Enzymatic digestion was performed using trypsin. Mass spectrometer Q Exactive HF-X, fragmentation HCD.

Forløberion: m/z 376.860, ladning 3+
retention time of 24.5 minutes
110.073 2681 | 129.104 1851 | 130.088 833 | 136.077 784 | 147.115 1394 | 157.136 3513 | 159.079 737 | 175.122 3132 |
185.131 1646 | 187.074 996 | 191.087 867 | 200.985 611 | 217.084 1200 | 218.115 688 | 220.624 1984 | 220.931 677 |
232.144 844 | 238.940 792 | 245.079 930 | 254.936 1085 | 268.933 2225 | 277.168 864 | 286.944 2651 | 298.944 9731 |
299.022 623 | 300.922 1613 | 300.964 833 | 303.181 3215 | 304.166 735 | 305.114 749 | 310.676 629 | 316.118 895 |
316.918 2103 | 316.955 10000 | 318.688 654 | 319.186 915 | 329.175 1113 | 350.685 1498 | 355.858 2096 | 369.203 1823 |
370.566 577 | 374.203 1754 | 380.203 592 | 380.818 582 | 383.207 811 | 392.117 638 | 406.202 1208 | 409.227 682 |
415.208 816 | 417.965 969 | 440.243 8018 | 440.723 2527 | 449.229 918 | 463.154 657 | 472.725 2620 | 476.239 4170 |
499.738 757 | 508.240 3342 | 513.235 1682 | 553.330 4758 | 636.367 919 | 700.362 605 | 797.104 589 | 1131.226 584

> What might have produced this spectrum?
LADEM(ox)IHQR [0.99]

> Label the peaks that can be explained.
440.243 y3
553.330 y4
476.239 y8-CH4SO++
157.136 a2
508.240 y8++
303.181 y2
175.122 y1
110.073 immonium H
472.725 y7++
440.723 y7-CH4SO++
220.624 y3++
185.131 b2
350.685 y5++
406.202 y6-H2O++
636.367 y5-CH4SO
316.118 internal ADE
277.168 y4++
415.208 y6++
383.207 y6-CH4SO++
463.154 internal ADEM(ox)
318.688 y5-CH4SO++
392.117 internal DEM(ox)
700.362 y5

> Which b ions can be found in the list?
b2.